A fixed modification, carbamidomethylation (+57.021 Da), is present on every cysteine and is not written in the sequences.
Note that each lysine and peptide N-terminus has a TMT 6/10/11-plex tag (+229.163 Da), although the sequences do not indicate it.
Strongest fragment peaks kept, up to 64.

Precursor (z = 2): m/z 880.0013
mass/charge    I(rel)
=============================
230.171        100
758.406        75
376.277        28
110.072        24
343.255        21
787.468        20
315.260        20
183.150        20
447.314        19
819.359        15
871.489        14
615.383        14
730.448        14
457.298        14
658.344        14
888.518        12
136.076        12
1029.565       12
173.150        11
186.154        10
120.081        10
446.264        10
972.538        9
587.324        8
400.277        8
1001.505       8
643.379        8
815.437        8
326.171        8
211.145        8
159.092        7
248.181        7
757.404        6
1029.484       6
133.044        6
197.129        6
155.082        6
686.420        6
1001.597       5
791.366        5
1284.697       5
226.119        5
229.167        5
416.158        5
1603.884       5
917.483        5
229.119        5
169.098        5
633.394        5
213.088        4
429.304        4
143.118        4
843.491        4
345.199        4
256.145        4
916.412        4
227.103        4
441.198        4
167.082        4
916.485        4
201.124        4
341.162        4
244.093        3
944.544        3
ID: LGGWN(deam)ITGPWAK (very strong)
Mods: deamidation on N5 | Formula: C78[13C]8H129N17[15N]2O20 | Calculated monoisotopic mass: 1757.9870 Da | Error: +0.6 ppm | Cleavages seen: 11 of 11 | Source protein: Endothelin-converting enzyme 1 (Ece1, Q4PZA2) | Protein's organism: Mus musculus | Neutral mass: 1757.988 Da
Annotation:
* 230.171 = whole tag
* 758.406 = b5
* 376.277 = y1
* 343.255 = b1
* 787.468 = y5
* 315.260 = a1
* 447.314 = y2
* 871.489 = b6
* 615.383 = y3-H2O
* 730.448 = y4
* 457.298 = b3
* 888.518 = y6
* 1029.565 = b8
* 972.538 = b7
* 400.277 = b2
* 643.379 = b4
* 159.092 = immonium W
* 155.082 = int. GP
* 1001.597 = y7
* 1284.697 = y9-H2O
* 416.158 = int. GGWN(deam)
* 229.119 = int. N(deam)I
* 633.394 = y3
* 429.304 = a3
* 843.491 = a6
* 201.124 = int. N(deam)I-CO
* 341.162 = int. GPW
* 944.544 = a7

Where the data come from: Organism(s): Mus musculus. Experimental condition: strain: C57BL/6J; material: pancreatic islets.